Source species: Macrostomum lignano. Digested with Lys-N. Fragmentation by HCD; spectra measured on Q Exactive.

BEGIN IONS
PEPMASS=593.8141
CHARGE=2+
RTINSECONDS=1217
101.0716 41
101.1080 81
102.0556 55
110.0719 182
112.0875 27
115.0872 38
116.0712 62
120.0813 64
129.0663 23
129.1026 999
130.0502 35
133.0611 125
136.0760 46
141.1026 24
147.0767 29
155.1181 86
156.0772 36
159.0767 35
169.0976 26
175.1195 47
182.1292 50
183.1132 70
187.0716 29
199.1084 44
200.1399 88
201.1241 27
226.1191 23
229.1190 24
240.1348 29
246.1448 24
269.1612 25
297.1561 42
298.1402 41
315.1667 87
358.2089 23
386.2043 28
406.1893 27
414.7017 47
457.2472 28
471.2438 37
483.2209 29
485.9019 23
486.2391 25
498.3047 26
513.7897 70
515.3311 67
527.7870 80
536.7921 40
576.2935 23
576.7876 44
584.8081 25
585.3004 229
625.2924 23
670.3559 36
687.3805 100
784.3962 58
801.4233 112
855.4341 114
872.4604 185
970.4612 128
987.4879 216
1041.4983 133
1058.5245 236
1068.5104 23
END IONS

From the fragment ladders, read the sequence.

Precursor m/z 593.8141, charge 2+, neutral mass 1185.614 Da.

y ladder, read from the C-terminal end, beginning with water plus a proton (19.018):
y1 133.0611: +114.0433 = N
y2 246.1448: +113.0837 = L/I
y4 515.3311: +269.1863 = maybe L/I + R; order not shown
y6 687.3805: +172.0494 = maybe D + G; order not shown
y7 801.4233: +114.0428 = N
y8 872.4604: +71.0371 = A
y9 987.4879: +115.0275 = D
y10 1058.5245: +71.0366 = A
MH+ exceeds the last y ion by 128.10, corresponding to K

The b series is read from the N-terminus and starts from a proton (1.007):
b2 200.1399: +199.1326 = maybe A + K; order not shown
b3 315.1667: +115.0268 = D
b4 386.2043: +71.0376 = A

Combined: KADAN[172.0494 Da][269.1863 Da]LN. These steps give only the mass of each gap. I and L are not distinguished.

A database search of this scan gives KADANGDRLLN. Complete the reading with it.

- GD: calculated 172.048, observed 172.0494
- RL: calculated 269.185, observed 269.1863
Whole peptide: calculated 1185.610 Da, measured 1185.614.

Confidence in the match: firm
Annotated peaks:
  101.1080 a1
  112.0875 immonium R-NH3
  133.0611 y1
  159.0767 internal-AD-CO
  182.1292 b2-H2O
  183.1132 b2-NH3
  187.0716 internal-AD
  200.1399 b2
  229.1190 y2-NH3
  246.1448 y2
  297.1561 b3-H2O
  298.1402 b3-NH3
  315.1667 b3
  358.2089 a4
  386.2043 b4
  406.1893 b8-NH3^2
  414.7017 b8^2
  471.2438 b9^2
  483.2209 b5-NH3
  498.3047 y4-NH3
  515.3311 y4
  527.7870 b10^2
  584.8081 precursor-H2O^2
  585.3004 precursor-NH3^2
  670.3559 y6-NH3
  687.3805 y6
  784.3962 y7-NH3
  801.4233 y7
  855.4341 y8-NH3
  872.4604 y8
  970.4612 y9-NH3
  987.4879 y9
  1041.4983 y10-NH3
  1058.5245 y10